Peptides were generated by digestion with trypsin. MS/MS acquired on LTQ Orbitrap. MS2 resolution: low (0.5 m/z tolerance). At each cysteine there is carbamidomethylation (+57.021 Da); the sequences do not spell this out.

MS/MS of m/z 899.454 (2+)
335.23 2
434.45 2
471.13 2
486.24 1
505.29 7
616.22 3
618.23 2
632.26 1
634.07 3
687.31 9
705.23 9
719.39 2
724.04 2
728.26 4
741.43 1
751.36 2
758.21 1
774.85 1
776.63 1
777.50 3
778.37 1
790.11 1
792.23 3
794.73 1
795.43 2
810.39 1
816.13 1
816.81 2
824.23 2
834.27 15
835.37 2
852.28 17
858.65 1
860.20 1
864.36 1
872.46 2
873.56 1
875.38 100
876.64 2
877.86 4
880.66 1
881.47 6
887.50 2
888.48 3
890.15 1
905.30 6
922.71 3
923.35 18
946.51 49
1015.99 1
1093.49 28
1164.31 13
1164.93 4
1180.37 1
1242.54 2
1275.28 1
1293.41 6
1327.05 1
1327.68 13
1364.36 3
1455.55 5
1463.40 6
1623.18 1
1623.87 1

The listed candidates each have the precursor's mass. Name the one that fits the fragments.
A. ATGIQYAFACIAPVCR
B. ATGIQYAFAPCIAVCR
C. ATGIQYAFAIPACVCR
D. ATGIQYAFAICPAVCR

Answer: B (ATGIQYAFAPCIAVCR).

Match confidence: 99%
Peak identities: 335.23 [y2], 505.29 [y4], 875.38 [y7], 946.51 [y8], 1093.49 [y9], 1164.31 [y10], 1327.68 [y11], 1455.55 [y12], 728.26 [y12^2], 634.07 [b6], 705.23 [b7], 852.28 [b8], 923.35 [b9], 1293.41 [b12], 1364.36 [b13], 1463.40 [b14], 616.22 [b6-H2O], 687.31 [b7-H2O], 834.27 [b8-H2O], 905.30 [b9-H2O], 824.23 [a8]